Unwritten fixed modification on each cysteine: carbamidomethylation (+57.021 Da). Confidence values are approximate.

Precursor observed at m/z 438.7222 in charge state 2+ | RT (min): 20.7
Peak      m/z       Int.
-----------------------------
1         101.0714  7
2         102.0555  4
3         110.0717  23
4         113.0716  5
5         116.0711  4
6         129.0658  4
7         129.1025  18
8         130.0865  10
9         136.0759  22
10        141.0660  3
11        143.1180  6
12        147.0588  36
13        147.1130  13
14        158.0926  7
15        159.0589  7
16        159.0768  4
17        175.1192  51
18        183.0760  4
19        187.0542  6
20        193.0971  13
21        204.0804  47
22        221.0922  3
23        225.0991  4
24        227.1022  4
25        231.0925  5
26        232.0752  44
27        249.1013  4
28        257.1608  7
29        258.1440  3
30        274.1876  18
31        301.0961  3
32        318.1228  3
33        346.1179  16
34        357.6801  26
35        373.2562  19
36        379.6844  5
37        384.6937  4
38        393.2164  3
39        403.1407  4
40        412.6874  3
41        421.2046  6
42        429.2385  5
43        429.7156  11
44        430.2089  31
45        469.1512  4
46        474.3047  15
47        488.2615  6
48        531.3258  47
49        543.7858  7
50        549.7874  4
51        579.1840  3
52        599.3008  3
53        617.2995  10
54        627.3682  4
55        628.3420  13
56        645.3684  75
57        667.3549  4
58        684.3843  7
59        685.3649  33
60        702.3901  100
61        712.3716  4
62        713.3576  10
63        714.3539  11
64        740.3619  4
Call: [Carbamyl]-MGNGTVVR
Match confidence: firm, 99%
Not ruled out: none found
Mass error: +1.7 ppm
Share of listed intensity explained: 67%
Cleavages seen: 7 of 7
Order taken from the database: none
Interpreted peaks: y1 at 175.12; y2 at 274.19; y3 at 373.26; y4 at 474.30; y5 at 531.33; y6 at 645.37; y7 at 702.39; b2 at 232.08; b3 at 346.12; b4 at 403.14; y1-NH3 at 158.09; y2-NH3 at 257.16; y6-NH3 at 628.34; y7-H2O at 684.38; y7-NH3 at 685.36; a1 at 147.06; a2 at 204.08; a3 at 318.12; prec-H2O++ at 429.72; prec-NH3++ at 430.21; GT-H2O internal at 141.07; GT internal at 159.08; GTV internal at 258.14

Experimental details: Species sampled: Homo sapiens. Sample conditions: material: colorectal tissue, microdissected cells (FFPE); clinical group: adenoma. Cleaved with trypsin. Fragmentation method: HCD.